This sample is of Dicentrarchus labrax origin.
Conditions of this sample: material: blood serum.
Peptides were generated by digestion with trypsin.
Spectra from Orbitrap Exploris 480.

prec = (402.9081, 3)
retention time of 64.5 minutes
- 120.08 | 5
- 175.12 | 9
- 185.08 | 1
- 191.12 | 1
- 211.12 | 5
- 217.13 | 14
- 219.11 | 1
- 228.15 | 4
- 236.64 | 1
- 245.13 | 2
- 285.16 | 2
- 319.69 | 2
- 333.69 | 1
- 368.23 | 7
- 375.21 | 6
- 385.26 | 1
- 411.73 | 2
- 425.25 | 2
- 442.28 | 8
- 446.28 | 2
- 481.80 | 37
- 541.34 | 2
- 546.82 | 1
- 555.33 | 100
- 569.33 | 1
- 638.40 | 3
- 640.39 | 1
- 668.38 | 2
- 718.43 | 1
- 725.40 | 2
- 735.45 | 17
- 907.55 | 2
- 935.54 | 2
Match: PFARPPVGPLR
P(correct): 0.99
Calculated mass: 1205.7033 Da
Precursor error: -0.7 ppm
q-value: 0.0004
Neutral mass: 1205.702 Da
Cleavage: one end was not made by the enzyme
Order not fixed by the main ion series: P9-L10
Peak labels:
mz,ion
120.08,Imm-F
175.12,y1
191.12,internal-FA-CO
217.13,a2
219.11,internal-FA
228.15,internal-AR
236.64,b4++
245.13,b2
285.16,b5++
333.69,b6++
368.23,y7++
375.21,internal-FAR
411.73,b8++
425.25,y4-NH3
442.28,y4
446.28,y8++
481.80,y9++
541.34,y5
546.82,y10-NH3++
555.33,y10++
638.40,y6
718.43,y7-NH3
735.45,y7